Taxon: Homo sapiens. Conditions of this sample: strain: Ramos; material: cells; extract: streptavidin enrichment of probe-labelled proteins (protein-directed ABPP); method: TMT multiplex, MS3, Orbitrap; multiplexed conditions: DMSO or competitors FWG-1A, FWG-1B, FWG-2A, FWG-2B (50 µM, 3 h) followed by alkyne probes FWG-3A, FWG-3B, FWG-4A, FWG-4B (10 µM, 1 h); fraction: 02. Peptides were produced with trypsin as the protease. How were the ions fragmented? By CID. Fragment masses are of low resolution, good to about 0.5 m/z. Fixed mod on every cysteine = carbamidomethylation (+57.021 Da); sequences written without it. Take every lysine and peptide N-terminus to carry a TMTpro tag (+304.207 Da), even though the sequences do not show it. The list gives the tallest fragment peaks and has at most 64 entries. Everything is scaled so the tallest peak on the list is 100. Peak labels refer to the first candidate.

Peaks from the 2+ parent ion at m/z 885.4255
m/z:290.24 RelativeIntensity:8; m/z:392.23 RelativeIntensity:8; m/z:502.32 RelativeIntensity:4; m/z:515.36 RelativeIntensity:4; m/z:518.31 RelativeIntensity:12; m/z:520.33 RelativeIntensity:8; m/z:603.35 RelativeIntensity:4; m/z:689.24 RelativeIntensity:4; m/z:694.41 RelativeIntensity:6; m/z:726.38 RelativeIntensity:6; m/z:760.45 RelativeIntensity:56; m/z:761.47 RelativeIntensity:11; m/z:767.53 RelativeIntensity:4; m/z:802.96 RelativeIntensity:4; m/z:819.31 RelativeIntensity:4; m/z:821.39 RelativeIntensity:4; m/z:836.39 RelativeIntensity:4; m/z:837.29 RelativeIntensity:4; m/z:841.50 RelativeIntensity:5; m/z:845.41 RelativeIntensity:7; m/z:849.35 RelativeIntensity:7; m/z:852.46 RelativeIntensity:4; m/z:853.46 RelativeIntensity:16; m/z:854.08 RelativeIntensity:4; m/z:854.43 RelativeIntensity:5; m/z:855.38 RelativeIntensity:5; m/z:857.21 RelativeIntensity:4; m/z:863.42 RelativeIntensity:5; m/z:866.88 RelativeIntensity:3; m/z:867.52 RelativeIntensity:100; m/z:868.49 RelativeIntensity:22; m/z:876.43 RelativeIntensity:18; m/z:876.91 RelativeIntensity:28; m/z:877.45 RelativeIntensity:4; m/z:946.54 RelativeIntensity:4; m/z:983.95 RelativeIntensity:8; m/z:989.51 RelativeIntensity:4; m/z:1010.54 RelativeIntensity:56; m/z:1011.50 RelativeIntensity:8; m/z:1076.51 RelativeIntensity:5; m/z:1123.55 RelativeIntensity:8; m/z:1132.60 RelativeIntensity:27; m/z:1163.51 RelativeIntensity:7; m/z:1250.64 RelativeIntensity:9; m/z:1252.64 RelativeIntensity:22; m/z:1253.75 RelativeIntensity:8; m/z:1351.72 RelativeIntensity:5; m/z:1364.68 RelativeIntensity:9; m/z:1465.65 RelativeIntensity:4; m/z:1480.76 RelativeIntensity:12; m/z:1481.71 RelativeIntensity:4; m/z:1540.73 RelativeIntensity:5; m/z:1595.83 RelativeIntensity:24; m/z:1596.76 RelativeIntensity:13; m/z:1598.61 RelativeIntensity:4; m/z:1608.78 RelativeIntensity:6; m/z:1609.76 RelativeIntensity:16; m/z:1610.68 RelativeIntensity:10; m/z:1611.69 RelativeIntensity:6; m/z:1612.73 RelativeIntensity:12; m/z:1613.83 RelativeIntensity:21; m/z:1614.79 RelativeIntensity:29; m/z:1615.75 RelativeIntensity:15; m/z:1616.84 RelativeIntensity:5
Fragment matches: {"290.24": "y2", "502.32": "b2-H2O", "518.31": "y4", "520.33": "b2", "694.41": "b4", "760.45": "y6", "761.47": "y6 iso1", "867.52": "a6", "876.43": "precursor-H2O++", "989.51": "y8", "1010.54": "b7", "1011.50": "b7 iso1", "1076.51": "y9", "1123.55": "b8", "1163.51": "y10", "1250.64": "y11", "1252.64": "b9", "1253.75": "b9 iso1", "1351.72": "b10", "1364.68": "y12", "1480.76": "b11", "1481.71": "b11 iso1", "1595.83": "b12", "1596.76": "b12 iso1"}
Peptide matches: {"TNSSSNDLEVEDR": "secure"}
Mods: only the fixed ones; Elemental formula: C64[13C]7H117N19[15N]2O31; Calculated monoisotopic mass: 1768.8400 Da; Error: -2.0 ppm; Cleavages seen: 11 of 12; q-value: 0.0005; Source protein: Spindle and kinetochore-associated protein 3 (SKA3, Q8IX90); Taxon: Homo sapiens; Observed mass: 1768.836 Da